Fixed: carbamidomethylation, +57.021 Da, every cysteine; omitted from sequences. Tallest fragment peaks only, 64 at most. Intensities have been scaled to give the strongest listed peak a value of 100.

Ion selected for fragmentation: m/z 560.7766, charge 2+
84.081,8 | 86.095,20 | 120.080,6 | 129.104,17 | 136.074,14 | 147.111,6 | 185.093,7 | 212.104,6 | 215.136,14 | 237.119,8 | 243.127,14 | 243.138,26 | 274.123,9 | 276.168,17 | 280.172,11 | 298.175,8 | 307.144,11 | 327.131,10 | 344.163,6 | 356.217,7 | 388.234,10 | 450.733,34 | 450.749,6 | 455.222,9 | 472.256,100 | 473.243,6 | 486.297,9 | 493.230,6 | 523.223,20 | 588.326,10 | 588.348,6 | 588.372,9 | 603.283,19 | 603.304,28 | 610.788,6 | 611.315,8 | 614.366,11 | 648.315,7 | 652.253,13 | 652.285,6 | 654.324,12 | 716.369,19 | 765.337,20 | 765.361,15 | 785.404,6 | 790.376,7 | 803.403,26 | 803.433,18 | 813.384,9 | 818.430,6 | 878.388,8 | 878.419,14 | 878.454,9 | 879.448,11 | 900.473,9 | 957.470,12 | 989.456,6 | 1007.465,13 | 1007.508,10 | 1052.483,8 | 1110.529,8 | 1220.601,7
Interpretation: IEILESECK
Certainty: 99%
Lower-ranked matches: none found
Modified residues: only the fixed ones
Calculated mass: 1119.5482 Da
Error: -8.5 ppm
Intensity explained: 22%
Backbone bonds with an ion: 7 of 8
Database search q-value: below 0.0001
Protein match: Protein Hook homolog 1 (HOOK1, Q9UJC3)
Protein positions: 645-653
Organism: Homo sapiens
Precursor neutral mass: 1119.539 Da
Order taken from the database: S6-E7
Explained peaks: 147.111 y(1) | 307.144 y(2) | 523.223 y(4) | 652.253 y(5) | 765.337 y(6) | 878.419 y(7) | 1007.465 y(8) | 243.138 b(2) | 356.217 b(3) | 989.456 y(8)-H2O | 215.136 a(2) | 84.081 K-NH3 immonium | 86.095 L/I immonium

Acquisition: Sample organism: Homo sapiens. Experimental condition: material: induced pluripotent stem cells; strain: 32R1-P32. Enzyme used for proteolysis: trypsin. Instrument: TripleTOF 5600.